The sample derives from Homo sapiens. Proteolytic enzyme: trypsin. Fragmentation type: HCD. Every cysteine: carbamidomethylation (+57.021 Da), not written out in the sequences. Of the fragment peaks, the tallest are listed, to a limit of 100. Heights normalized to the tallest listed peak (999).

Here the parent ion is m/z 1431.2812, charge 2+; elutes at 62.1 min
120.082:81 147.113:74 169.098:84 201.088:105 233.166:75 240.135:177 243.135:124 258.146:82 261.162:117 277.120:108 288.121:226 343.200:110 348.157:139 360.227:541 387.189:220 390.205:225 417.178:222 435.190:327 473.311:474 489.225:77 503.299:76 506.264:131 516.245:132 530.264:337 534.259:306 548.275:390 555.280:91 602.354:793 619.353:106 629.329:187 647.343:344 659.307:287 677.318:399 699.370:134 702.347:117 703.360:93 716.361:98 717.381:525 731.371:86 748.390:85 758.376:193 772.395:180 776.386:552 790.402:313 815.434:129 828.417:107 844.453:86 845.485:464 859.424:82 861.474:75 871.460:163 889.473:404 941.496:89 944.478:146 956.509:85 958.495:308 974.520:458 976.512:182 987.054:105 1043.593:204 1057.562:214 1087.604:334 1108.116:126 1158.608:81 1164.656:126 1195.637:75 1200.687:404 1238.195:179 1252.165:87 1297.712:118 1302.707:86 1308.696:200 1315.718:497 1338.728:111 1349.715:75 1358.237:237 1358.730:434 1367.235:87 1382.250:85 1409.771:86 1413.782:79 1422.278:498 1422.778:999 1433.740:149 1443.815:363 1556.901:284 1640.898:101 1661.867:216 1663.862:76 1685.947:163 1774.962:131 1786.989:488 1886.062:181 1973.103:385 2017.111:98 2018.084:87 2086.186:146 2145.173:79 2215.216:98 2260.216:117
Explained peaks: 147.113 is y1, 360.227 is y3, 473.311 is y4, 602.354 is y5, 717.381 is y6, 845.485 is y7, 974.520 is y8, 1087.604 is y9, 1200.687 is y10, 1315.718 is y11, 1443.815 is y12, 1556.901 is y13, 1685.947 is y14, 1786.989 is y15, 1886.062 is y16, 1973.103 is y17, 987.054 is y17^2, 2086.186 is y18, 1043.593 is y18^2, 2215.216 is y19, 1108.116 is y19^2, 1164.656 is y20^2, 1238.195 is y21^2, 1302.707 is y22^2, 258.146 is b3, 387.189 is b4, 534.259 is b5, 647.343 is b6, 776.386 is b7, 889.473 is b8, 976.512 is b9, 1661.867 is b15, 1774.962 is b16, 2145.173 is b19, 2260.216 is b20, 1308.696 is b23^2, 1358.237 is b24^2, 343.200 is y3-NH3, 699.370 is y6-H2O, 956.509 is y8-H2O, 1297.712 is y11-H2O, 169.098 is b2-H2O, 240.135 is b3-H2O, 516.245 is b5-H2O, 629.329 is b6-H2O, 758.376 is b7-H2O, 871.460 is b8-H2O, 958.495 is b9-H2O, 1057.562 is b10-H2O, 1158.608 is b11-H2O, 1349.715 is b24-NH3^2, 506.264 is a5, 619.353 is a6, 748.390 is a7, 861.474 is a8, 1422.278 is precursor-H2O^2, 1422.778 is precursor-NH3^2, 201.088 is int AE, 233.166 is int FL-CO, 243.135 is int LE, 261.162 is int FL, 277.120 is int EF, 288.121 is int SAE, 348.157 is int AEF, 390.205 is int EFL, 435.190 is int SAEF, 120.082 is imm F, 1358.730 is b24^2 iso1
Potential peptides:
1. VSAEFLELSVTELKDIIEKDELNVK - very high, 99%
Elemental formula: C128H213N29O44; Mass error: +5.5 ppm; Protein's organism: Homo sapiens; Observed mass: 2860.548 Da